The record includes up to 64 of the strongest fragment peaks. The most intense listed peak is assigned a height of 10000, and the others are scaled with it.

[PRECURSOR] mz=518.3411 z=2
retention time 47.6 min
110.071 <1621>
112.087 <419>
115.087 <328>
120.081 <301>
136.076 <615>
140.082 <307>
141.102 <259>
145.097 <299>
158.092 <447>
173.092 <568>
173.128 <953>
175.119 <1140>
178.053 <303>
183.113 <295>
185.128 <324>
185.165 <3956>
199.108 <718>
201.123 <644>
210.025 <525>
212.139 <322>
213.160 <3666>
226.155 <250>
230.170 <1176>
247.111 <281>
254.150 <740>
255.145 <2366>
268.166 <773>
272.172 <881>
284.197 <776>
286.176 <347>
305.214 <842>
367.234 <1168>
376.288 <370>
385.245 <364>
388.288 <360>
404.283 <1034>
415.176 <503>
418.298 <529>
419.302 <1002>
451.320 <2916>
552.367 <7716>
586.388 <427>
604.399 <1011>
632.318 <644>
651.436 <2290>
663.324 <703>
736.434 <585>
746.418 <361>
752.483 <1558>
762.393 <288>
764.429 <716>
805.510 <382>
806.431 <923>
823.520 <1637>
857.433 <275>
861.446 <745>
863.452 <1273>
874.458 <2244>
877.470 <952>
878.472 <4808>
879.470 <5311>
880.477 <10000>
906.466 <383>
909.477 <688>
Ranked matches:
* VLATVTK[+304.2071]: 0.98
Formula: C41[13C]7H87N9[15N]2O13 | Theoretical neutral mass: 1034.6660 Da | Precursor mass error: +1.6 ppm | Matched intensity: 35% | Bonds covered: 5 of 6 | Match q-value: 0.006 | Organism: Mus musculus | Neutral mass: 1034.668 Da
Peak identities: 552.367 (y2), 185.165 (a2), 213.160 (b2), 451.320 (y1), 651.436 (y3), 823.520 (y5), 752.483 (y4), 367.234 (b4-H2O), 305.214 (intact tag), 284.197 (b3), 268.166 (internal-LAT-H2O), 805.510 (y5-H2O), 385.245 (b4), 286.176 (internal-LAT)

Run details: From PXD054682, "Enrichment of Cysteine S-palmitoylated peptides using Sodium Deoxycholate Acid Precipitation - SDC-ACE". The study covers Acyrthosiphon pisum and Mus musculus. Experimental condition: material: tissue membrane protein fraction (pooled TMT mix of six tissues); tmt channels: kidney, heart, brain, liver, brown adipose tissue, white adipose tissue (2 replicates each), tissue mixture; extract: SDC-ACE enriched de-palmitoylated peptides; method: TMTpro labelling, high pH RP fractionation, Orbitrap Exploris 480, HCD; fraction: high pH fraction 04. For digestion, trypsin was used. Frag. method: HCD.